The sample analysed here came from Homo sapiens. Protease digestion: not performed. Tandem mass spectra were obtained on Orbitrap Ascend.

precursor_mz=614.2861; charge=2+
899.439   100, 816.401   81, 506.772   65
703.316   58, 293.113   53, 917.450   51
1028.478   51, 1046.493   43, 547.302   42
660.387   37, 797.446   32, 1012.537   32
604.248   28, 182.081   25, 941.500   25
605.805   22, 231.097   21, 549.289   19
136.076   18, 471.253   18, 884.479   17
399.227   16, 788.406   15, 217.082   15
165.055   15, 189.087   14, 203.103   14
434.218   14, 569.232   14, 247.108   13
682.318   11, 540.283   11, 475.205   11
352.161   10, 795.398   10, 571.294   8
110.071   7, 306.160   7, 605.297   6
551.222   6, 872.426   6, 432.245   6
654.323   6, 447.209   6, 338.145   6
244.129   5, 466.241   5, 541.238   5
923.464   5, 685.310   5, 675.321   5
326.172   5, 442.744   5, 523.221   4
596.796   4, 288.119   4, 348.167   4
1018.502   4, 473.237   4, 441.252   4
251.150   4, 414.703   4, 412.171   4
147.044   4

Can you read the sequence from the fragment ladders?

With m/z 614.2861 and charge 2+, the precursor has a neutral mass of 1226.558 Da.

Stepping through the b ions from the N-terminus, beginning from a proton (1.007):
b? 338.145: +337.138 = a gap of unknown composition
b? 475.205: +137.060 = H
b? 604.248: +129.043 = E
b? 703.316: +99.068 = V
b? 816.401: +113.085 = L/I
b? 917.450: +101.049 = T
b? 1046.493: +129.043 = E
Step from the last b ion to MH+ less water: 163.06 = Y

Result: {337.138}HEVLTEY, incomplete where a mass is shown. I and L are not distinguished.

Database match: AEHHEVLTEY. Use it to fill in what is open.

Gap 337.138 -> AEH (337.139)
Whole peptide: calculated 1226.557 Da, measured 1226.558.

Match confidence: 99%
Fragment assignments: 182.081 -> y1+ | 412.171 -> y3+ | 338.145 -> b3+ | 475.205 -> b4+ | 604.248 -> b5+ | 703.316 -> b6+ | 352.161 -> b6++ | 816.401 -> b7+ | 917.450 -> b8+ | 1046.493 -> b9+ | 293.113 -> y2-H2O+ | 685.310 -> b6-H2O+ | 899.439 -> b8-H2O+ | 1028.478 -> b9-H2O+ | 447.209 -> a4+ | 675.321 -> a6+ | 788.406 -> a7+ | 1018.502 -> a9+ | 203.103 -> int. TE-CO | 231.097 -> int. TE | 110.071 -> immonium H | 136.076 -> immonium Y